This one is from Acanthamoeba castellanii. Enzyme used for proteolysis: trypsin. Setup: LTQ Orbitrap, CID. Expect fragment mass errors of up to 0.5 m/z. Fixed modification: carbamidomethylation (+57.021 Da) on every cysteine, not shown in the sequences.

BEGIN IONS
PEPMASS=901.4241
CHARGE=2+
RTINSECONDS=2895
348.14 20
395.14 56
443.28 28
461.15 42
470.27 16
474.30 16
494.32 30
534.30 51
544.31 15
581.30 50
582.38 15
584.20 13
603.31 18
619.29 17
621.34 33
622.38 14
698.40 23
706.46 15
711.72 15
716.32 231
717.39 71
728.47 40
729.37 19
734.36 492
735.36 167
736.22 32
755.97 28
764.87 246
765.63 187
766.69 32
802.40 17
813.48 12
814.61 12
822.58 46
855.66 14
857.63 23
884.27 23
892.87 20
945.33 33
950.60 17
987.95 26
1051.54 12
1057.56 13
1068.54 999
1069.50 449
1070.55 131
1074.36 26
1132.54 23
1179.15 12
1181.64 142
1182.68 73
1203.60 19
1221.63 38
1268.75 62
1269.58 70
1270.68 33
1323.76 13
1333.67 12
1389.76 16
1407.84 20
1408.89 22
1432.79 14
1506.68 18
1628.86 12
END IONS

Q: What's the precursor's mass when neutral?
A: Using (m/z − 1.00728) × 2, the mass is 1800.834 Da.

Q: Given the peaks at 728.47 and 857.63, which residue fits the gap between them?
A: Measured gap 129.16 versus residue mass 129.04: a match to glutamate (E).

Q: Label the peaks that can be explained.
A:
| m/z | ion |
|---|---|
| 395.14 | y3 |
| 494.32 | y4 |
| 534.30 | b5 |
| 581.30 | y5 |
| 582.38 | y5 isotope |
| 603.31 | b6-H2O |
| 621.34 | b6 |
| 622.38 | b6 isotope |
| 716.32 | b7-H2O |
| 728.47 | y6 |
| 729.37 | y6 isotope |
| 734.36 | b7 |
| 735.36 | b7 isotope |
| 755.97 | y13-H2O++ |
| 764.87 | y13++ |
| 822.58 | y14++ |
| 857.63 | y7 |
| 945.33 | b9 |
| 1068.54 | y9 |
| 1069.50 | y9 isotope |
| 1181.64 | y10 |
| 1182.68 | y10 isotope |
| 1203.60 | b11-H2O |
| 1221.63 | b11 |
| 1268.75 | y11 |
| 1407.84 | b13 |
| 1408.89 | b13 isotope |

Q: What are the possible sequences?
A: TGDPYSLPNEFSVGYR 99%

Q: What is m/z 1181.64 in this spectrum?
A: Identity of m/z 1181.64: y10 - the last 10 residues (LPNEFSVGYR), charge 1+.

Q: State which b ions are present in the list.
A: b5, b6, b7, b9, b11 and b13.

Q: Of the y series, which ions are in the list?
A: y3, y4, y5, y6, y7, y9, y10, y11, y13 and y14.